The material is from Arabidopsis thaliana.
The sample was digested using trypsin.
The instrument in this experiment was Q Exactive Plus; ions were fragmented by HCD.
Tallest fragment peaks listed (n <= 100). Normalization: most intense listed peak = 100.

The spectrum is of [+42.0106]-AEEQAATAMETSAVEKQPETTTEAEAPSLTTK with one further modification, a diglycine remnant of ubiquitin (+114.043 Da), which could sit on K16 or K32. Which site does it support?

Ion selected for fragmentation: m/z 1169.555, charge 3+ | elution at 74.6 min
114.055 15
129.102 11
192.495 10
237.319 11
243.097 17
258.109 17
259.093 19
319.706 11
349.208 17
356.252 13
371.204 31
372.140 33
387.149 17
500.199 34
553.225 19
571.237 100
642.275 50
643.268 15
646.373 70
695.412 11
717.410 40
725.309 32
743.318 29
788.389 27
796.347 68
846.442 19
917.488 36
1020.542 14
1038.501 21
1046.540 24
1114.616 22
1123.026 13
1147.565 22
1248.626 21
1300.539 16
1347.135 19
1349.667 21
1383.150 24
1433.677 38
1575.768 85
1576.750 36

The fragment evidence, y6 at 646.373, y7 at 717.410 and y9 at 917.488, agrees with K16 but not with K32. It is on K16, making the peptide [+42.0106]-AEEQAATAMETSAVEK[+114.0429]QPETTTEAEAPSLTTK.

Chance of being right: 90%
Annotated peaks: y3 (349.21); y6 (646.37); y7 (717.41); y8 (846.44); y9 (917.49); y10 (1046.54); y11 (1147.57); y12 (1248.63); y13 (1349.67); y15 (1575.77); y15 2+ (788.39); y24 2+ (1347.14); b1 (114.06); b2 (243.10); b3 (372.14); b4 (500.20); b5 (571.24); b6 (642.28); b7 (743.32); y1-H2O (129.10); b5-H2O (553.23); b7-H2O (725.31); b8-H2O (796.35); EQ internal (258.11); EE internal (259.09); K[+114.0429]Q internal (371.20); EEQ internal (387.15)